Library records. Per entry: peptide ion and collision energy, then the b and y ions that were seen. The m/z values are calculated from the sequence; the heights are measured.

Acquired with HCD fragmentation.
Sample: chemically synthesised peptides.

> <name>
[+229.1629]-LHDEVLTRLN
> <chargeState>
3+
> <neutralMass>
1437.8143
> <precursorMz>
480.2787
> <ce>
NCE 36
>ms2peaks
133.061 = 40 y1;
240.660 = 549 b2 2+;
246.145 = 30 y2;
298.174 = 999 b3 2+;
343.254 = 360 b1;
362.695 = 959 b4 2+;
402.246 = 50 y3;
412.229 = 140 b5 2+;
468.771 = 10 b6 2+;
480.313 = 260 b2;
503.294 = 370 y4;
595.340 = 210 b3;
597.346 = 20 b8 2+;
616.378 = 649 y5;
715.446 = 240 y6;
724.383 = 230 b4;
823.451 = 40 b5;
844.489 = 90 y7;
959.516 = 30 y8

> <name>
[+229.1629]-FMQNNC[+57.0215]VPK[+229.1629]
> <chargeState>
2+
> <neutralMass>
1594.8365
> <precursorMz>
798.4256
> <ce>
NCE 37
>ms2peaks
376.276 = 150 y1;
377.239 = 330 b1;
473.328 = 999 y2;
508.279 = 190 b2;
572.397 = 70 y3;
636.338 = 150 b3;
732.428 = 40 y4;
750.381 = 110 b4;
846.471 = 40 y5;
864.424 = 150 b5;
960.513 = 40 y6;
1024.454 = 240 b6;
1088.572 = 20 y7;
1123.523 = 110 b7;
1219.612 = 20 y8

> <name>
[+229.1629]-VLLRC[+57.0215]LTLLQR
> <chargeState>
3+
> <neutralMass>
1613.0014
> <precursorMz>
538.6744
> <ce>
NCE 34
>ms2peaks
175.119 = 829 y1;
303.178 = 100 y2;
329.239 = 190 b1;
356.258 = 569 b4 2+;
416.262 = 240 y3;
436.273 = 190 b5 2+;
442.323 = 290 b2;
452.258 = 70 y7 2+;
492.815 = 80 b6 2+;
543.339 = 380 b7 2+;
555.407 = 220 b3;
586.850 = 60 y9 2+;
599.881 = 929 b8 2+;
630.393 = 579 y5;
643.392 = 280 y10 2+;
656.423 = 999 b9 2+;
720.452 = 819 b10 2+;
743.477 = 240 y6;
903.508 = 270 y7

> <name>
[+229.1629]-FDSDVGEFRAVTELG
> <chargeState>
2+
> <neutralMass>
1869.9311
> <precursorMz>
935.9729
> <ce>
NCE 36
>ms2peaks
189.123 = 80 y2;
377.239 = 280 b1;
419.214 = 30 y4;
492.266 = 709 b2;
579.298 = 100 b3;
589.319 = 40 y6;
641.817 = 250 b9 2+;
677.335 = 70 b10 2+;
694.325 = 999 b4;
726.870 = 80 b11 2+;
745.420 = 40 y7;
777.393 = 70 b12 2+;
793.393 = 240 b5;
841.915 = 400 b13 2+;
850.414 = 180 b6;
892.489 = 549 y8;
898.457 = 120 b14 2+;
979.457 = 579 b7;
1078.553 = 160 y10;
1126.525 = 90 b8;
1177.621 = 699 y11;
1292.648 = 70 y12;
1379.680 = 410 y13;
1494.707 = 110 y14

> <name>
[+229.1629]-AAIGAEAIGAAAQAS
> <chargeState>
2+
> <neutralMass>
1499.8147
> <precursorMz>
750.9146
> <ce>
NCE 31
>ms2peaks
106.050 = 55 y1;
301.207 = 55 b1;
305.146 = 109 y3;
372.244 = 55 b2;
376.183 = 36 y4;
447.220 = 18 y5;
485.328 = 127 b3;
542.350 = 73 b4;
613.387 = 127 b5;
742.430 = 454 b6;
813.467 = 999 b7;
926.551 = 345 b8;
983.572 = 200 b9;
1054.609 = 218 b10;
1125.646 = 182 b11;
1196.684 = 109 b12

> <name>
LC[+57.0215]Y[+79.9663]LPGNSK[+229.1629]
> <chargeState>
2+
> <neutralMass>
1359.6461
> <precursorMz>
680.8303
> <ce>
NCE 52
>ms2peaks
274.122 = 999 b2;
376.276 = 450 y1;
463.308 = 330 y2;
517.152 = 190 b3;
577.351 = 180 y3;
634.372 = 340 y4;
731.425 = 360 y5

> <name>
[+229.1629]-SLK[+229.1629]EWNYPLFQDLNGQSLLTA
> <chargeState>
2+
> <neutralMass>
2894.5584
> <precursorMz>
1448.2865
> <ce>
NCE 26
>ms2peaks
787.544 = 378 b3;
868.992 = 270 b10 2+;
916.587 = 216 b4;
933.022 = 270 b11 2+;
990.535 = 675 b12 2+;
1047.077 = 432 b13 2+;
1104.099 = 189 b14 2+;
1196.639 = 621 b16 2+;
1216.709 = 432 b6;
1240.155 = 432 b17 2+;
1296.697 = 918 b18 2+;
1353.239 = 810 b19 2+;
1379.772 = 999 b7;
1403.763 = 459 b20 2+